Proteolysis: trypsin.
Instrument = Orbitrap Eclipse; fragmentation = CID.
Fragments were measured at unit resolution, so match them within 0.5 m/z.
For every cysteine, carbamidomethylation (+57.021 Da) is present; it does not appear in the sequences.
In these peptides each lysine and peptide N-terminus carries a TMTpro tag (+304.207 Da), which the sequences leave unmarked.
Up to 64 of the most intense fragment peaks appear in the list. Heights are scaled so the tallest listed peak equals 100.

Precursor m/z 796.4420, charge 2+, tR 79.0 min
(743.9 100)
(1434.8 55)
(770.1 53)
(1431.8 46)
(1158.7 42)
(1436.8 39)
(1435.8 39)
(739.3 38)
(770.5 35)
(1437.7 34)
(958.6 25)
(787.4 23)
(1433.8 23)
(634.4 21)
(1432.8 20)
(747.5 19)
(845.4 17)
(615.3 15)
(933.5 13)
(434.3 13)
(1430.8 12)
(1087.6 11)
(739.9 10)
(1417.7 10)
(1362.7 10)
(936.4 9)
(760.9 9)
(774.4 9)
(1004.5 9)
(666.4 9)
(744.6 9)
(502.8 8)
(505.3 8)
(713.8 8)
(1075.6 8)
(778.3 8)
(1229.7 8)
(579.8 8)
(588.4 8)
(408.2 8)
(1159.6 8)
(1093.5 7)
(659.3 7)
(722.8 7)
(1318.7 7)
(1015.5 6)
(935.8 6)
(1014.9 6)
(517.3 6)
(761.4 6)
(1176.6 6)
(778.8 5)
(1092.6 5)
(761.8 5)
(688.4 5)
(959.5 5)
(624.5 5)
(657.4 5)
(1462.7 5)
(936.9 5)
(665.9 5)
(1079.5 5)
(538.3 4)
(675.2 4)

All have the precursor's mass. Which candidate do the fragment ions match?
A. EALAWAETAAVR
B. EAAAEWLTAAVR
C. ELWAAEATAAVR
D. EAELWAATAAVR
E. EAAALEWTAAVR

Choose D, EAELWAATAAVR.

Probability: 0.99
Peak annotations:
- y5, 517.3
- y6, 588.4
- y7, 659.3
- y8, 845.4
- y9, 958.6
- y10, 1087.6
- y11, 1158.7
- y11++, 579.8
- b1, 434.3
- b2, 505.3
- b3, 634.4
- b4, 747.5
- b5, 933.5
- b6, 1004.5
- b7, 1075.6
- b8, 1176.6
- b10, 1318.7
- b11, 1417.7
- b9-H2O, 1229.7
- p-H2O++, 787.4
- y9 isotope, 959.5
- y11 isotope, 1159.6